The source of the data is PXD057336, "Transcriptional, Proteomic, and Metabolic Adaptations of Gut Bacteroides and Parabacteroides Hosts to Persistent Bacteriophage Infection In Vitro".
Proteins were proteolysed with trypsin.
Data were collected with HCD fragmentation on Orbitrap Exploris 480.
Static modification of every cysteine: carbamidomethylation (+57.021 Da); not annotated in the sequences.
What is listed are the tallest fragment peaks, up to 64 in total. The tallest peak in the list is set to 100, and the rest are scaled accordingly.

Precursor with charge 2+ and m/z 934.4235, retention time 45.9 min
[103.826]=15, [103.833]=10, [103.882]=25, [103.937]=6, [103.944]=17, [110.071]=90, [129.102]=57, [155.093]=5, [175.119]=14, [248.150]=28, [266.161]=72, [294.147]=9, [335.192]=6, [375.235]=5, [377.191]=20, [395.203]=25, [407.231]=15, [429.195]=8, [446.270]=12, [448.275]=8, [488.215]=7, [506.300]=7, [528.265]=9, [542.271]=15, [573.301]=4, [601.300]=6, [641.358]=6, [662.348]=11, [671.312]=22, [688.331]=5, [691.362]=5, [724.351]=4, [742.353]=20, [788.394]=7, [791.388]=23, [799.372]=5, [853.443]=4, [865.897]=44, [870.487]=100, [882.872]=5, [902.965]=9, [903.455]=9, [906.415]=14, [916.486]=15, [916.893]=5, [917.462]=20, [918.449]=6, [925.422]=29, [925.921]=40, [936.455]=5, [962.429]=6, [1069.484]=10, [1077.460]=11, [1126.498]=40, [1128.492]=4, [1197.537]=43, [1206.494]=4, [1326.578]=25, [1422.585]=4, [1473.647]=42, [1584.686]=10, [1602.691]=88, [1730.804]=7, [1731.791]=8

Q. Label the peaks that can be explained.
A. y1 +R at 175.12, y3 +SL at 375.24, y4 +A at 446.27, y6 +SE at 662.35, y7 +E at 791.39, y8 +D at 906.42, y9 +Y at 1069.48, y10 +G at 1126.50, y11 +A at 1197.54, y12 +E at 1326.58, y13 +F at 1473.65, y14 +E at 1602.69, y15^2 +K at 865.90, b2 +HK at 266.16, b3 +E at 395.20, b4 +F at 542.27, b5 +E at 671.31, b6 +A at 742.35, b7 +G at 799.37, b8 +Y at 962.43, b9 +D at 1077.46, b10 +E at 1206.49, b12 +SE at 1422.59, y14-H2O at 1584.69, b2-H2O at 248.15, b3-H2O at 377.19, parent-H2O^2 at 925.42, imm. H at 110.07, parent-H2O^2+i at 925.92

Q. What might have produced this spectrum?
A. HKEFEAGYDESEASLR, 0.99

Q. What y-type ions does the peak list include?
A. y1, y3, y4, y6, y7, y8, y9, y10, y11, y12, y13, y14 and y15.

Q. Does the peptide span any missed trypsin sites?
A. Total missed: 1 (after K2).